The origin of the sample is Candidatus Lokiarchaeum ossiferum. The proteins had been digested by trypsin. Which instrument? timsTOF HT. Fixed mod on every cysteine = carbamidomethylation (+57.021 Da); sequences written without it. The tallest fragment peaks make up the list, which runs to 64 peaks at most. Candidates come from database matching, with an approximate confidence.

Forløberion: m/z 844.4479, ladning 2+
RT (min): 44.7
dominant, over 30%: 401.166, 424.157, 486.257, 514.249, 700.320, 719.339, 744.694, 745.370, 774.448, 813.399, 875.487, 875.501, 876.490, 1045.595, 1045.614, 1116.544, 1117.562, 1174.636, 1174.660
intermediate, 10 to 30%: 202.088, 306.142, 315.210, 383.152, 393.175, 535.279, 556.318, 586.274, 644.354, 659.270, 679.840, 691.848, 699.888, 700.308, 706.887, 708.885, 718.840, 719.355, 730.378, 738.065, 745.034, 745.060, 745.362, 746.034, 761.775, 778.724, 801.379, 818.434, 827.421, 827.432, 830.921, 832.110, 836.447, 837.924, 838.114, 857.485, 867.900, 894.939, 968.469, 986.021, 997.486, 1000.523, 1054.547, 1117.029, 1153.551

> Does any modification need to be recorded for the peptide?
None to report.

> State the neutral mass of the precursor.
Neutral mass: 1686.881 Da; formula: (m/z − 1.00728) × 2.

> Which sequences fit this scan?
  AEAELEGLTTTAVINR - 99%

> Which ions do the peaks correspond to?
774.448 [y7], 875.501 [y8 +T], 1045.595 [y10 +GL], 1174.636 [y11 +E], 708.885 [y13 2+ +EL], 401.166 [b4], 514.249 [b5 +L], 700.320 [b7 +EG], 813.399 [b8 +L], 1116.544 [b11 +TTT], 857.485 [y8-H2O], 699.888 [y13-H2O 2+], 383.152 [b4-H2O], 997.486 [b10-H2O], 486.257 [a5]

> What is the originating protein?
MoxR family ATPase (NEF87_004460, A0ABY6HXC1), residues 295 to 310.

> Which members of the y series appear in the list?
y7, y8, y10, y11 and y13.

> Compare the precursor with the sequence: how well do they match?
The expected m/z is 844.4467, making the error +1.4 ppm.

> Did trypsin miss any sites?
Zero missed sites.